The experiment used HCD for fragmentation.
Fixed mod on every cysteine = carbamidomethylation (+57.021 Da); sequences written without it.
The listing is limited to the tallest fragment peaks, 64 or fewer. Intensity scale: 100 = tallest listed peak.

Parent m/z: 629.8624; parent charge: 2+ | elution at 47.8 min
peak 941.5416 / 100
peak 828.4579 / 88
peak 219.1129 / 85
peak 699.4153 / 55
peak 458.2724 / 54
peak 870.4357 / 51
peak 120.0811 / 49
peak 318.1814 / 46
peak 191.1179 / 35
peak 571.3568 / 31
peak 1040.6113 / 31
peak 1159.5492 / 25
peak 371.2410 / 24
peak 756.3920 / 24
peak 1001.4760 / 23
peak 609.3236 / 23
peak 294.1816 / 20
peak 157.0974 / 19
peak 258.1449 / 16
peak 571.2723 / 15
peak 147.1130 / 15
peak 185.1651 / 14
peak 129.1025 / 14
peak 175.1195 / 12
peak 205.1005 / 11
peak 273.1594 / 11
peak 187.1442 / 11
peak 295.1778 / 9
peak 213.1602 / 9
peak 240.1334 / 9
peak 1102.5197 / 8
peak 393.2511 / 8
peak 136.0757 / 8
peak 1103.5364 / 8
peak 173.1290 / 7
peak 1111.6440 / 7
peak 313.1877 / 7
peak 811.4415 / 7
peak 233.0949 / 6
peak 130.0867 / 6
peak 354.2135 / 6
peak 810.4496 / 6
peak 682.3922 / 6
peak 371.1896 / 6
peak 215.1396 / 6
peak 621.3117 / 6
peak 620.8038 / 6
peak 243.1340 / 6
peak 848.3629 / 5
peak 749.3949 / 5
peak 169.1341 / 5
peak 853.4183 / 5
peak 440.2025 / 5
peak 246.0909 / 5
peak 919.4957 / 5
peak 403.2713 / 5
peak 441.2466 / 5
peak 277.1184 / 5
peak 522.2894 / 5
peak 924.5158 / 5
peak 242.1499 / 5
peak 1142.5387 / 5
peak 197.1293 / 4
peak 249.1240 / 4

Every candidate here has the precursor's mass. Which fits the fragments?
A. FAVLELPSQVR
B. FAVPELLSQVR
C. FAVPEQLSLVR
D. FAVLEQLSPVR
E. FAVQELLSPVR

D, sequence FAVLEQLSPVR.

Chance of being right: 99%
Matched peaks:
- y1, 175.1195
- y3, 371.2410
- y4, 458.2724
- y5, 571.3568
- y6, 699.4153
- y7, 828.4579
- y8, 941.5416
- y9, 1040.6113
- y10, 1111.6440
- b2, 219.1129
- b3, 318.1814
- y3-NH3, 354.2135
- y4-NH3, 441.2466
- y6-NH3, 682.3922
- y7-H2O, 810.4496
- y8-NH3, 924.5158
- a2, 191.1179
- internal PV-CO, 169.1341
- internal VL-CO, 185.1651
- internal PV, 197.1293
- internal VL, 213.1602
- internal LE-CO, 215.1396
- internal QL, 242.1499
- internal LE, 243.1340
- internal LEQ, 371.1896
- imm F, 120.0811